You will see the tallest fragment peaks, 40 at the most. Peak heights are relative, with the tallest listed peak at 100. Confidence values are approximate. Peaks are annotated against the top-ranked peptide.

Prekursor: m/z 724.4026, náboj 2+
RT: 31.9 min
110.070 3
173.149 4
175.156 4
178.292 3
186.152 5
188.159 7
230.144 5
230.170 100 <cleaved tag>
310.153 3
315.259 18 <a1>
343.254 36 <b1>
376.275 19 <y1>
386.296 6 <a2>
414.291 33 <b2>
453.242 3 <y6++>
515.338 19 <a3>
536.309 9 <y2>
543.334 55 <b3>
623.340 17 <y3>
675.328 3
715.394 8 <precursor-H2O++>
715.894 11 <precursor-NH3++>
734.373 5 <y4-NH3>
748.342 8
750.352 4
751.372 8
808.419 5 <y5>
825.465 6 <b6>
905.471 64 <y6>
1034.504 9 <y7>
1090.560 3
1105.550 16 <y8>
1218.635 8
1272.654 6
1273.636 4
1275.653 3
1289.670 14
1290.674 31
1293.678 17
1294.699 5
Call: [TMT6plex]-LAEPGQSC[Carbamidomethyl]K[TMT6plex]
Assignment confidence: 99%
PTMs: a TMT 6/10/11-plex tag on the N-terminus, carbamidomethylation on C8 and a TMT 6/10/11-plex tag on K9
Chemical formula: C56[13C]8H108N14[15N]2O19S
Error: +0.0 ppm
Matched intensity: 74%
Cleavages seen: 7 of 8
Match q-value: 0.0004
Measured neutral mass: 1446.791 Da

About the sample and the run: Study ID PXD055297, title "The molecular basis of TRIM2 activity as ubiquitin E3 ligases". The study covers Homo sapiens and Mus musculus. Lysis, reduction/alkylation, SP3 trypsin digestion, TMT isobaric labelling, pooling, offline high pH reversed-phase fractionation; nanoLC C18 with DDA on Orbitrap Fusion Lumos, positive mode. The digesting enzyme was trypsin. Tandem mass spectra were obtained by HCD.